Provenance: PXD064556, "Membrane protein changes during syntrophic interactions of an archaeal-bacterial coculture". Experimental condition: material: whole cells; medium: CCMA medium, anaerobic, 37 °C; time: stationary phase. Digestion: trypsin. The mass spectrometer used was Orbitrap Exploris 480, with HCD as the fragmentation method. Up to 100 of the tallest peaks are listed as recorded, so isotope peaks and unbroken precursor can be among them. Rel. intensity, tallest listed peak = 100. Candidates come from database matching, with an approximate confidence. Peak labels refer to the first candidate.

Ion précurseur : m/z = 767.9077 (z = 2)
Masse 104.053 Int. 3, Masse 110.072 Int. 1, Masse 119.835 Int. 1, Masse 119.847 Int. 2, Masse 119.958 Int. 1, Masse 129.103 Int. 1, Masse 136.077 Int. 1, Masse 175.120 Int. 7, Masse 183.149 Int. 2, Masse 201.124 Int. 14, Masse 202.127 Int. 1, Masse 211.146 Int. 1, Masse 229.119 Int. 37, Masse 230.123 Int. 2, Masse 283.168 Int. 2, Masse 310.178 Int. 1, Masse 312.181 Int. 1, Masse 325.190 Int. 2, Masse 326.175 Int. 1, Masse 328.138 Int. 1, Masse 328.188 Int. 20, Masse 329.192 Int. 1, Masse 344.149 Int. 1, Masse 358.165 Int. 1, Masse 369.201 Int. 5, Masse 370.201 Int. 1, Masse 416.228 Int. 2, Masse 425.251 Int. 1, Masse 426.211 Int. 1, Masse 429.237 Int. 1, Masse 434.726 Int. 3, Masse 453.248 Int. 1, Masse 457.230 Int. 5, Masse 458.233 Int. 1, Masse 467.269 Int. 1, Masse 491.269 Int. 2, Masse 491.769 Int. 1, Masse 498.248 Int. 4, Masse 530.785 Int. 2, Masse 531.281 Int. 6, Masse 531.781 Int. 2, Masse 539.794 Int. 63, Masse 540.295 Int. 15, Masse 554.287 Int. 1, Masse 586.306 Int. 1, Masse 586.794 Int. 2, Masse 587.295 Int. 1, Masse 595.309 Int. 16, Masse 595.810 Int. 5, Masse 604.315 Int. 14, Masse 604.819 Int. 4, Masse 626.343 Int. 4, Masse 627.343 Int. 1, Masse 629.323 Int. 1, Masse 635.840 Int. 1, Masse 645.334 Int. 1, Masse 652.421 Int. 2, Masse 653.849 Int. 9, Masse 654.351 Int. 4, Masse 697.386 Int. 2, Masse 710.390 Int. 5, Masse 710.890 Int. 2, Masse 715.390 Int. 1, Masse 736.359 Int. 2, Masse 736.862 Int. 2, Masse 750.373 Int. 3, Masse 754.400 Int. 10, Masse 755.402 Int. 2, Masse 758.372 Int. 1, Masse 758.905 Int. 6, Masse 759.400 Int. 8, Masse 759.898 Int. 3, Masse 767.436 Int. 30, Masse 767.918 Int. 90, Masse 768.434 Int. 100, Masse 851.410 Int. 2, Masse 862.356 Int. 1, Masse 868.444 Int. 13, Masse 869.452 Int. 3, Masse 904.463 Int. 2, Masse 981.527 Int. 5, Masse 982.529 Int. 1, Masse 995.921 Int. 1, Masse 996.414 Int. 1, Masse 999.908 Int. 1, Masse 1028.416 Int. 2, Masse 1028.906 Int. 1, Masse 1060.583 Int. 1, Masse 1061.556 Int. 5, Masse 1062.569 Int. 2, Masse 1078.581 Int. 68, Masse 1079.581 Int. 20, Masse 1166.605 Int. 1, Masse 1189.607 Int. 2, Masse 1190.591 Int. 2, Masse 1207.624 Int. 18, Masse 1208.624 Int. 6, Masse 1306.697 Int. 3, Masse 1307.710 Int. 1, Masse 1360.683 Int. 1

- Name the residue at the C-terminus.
  R = arginine.

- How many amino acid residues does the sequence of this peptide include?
  Its length is 14 residues.

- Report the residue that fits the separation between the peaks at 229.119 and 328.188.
  Gap of 99.069 observed, consistent with residue mass 99.068 for valine (V).

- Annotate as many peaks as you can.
  y1 +R 175.120
y2 +H 312.181
y3 +G 369.201
y4 +E 498.248
y5 +K 626.343
y7 +GA 754.400
y8 +N 868.444
y8++ 434.726
y9 +L 981.527
y9++ 491.269
y10 +P 1078.581
y10++ 539.794
y11 +E 1207.624
y11++ 604.315
y12 +V 1306.697
y12++ 653.849
y13++ +L 710.390
b2 +DL 229.119
b3 +V 328.188
b4 +E 457.230
b5 +P 554.287
b11 1166.605
b13 +GH 1360.683
y8-NH3 851.410
y8-NH3++ 426.211
y10-NH3 1061.556
y10-H2O++ 530.785
y10-NH3++ 531.281
y11-H2O 1189.607
y11-NH3 1190.591
y11-H2O++ 595.309
y12-NH3++ 645.334
b3-H2O 310.178
a2 201.124
a4 429.237
prec-H2O++ 758.905
prec-NH3++ 759.400
int. PL-CO 183.149
int. PL 211.146
int. PLN 325.190
int. VEP 326.175
int. PLNGA 453.248
immonium H 110.072
a2 isotope 202.127
b2 isotope 230.123
b3 isotope 329.192
y3 isotope 370.201
b4 isotope 458.233
y9++ isotope 491.769
y10-NH3++ isotope 531.781
y10++ isotope 540.295
y11-H2O++ isotope 595.810
y11++ isotope 604.819
y5 isotope 627.343
y12++ isotope 654.351
y13++ isotope 710.890
y7 isotope 755.402
prec-NH3++ isotope 759.898
y8 isotope 869.452
y9 isotope 982.529
y10 isotope 1079.581
y11 isotope 1208.624
y12 isotope 1307.710

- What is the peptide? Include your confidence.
  1. DLVEPLNGAKEGHR - firm

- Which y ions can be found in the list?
  y1, y2, y3, y4, y5, y7, y8, y9, y10, y11, y12 and y13.